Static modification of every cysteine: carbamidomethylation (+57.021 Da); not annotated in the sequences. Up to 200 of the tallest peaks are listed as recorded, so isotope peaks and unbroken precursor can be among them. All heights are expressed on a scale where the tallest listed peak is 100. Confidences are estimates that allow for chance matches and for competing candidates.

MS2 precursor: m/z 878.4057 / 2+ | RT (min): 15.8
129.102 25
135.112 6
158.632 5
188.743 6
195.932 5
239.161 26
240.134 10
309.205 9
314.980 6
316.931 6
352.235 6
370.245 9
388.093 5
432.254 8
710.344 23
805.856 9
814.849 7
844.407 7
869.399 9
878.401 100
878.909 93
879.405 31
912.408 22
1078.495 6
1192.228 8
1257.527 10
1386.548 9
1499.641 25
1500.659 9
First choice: KQIEETDSDYDREK
ID confidence: fairly high
Elemental formula: C72H114N20O31 | Calculated mass: 1754.7959 Da | Bonds covered: 6 of 13 | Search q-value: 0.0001 | Observed mass: 1754.797 Da
Peak assignments:
129.102,y1-H2O
240.134,b2-NH3
352.235,b3-H2O
370.245,b3
432.254,y3
710.344,y5
805.856,y13-NH3++
844.407,b7
869.399,precursor-H2O++
878.401,precursor++
878.909,precursor++ isotope
879.405,precursor++ 2nd isotope
912.408,y7
1257.527,y10
1386.548,y11
1499.641,y12

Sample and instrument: The sample is from Moorella thermoacetica ATCC 39073. Experimental condition: strain: ATCC 39073; material: spores; treatment: sporulation at 55 °C; medium: meat liver agar; extract: total spore protein extract. The protease used was trypsin. Mass spectrometer: Exactive Plus. Fragmentation method: HCD.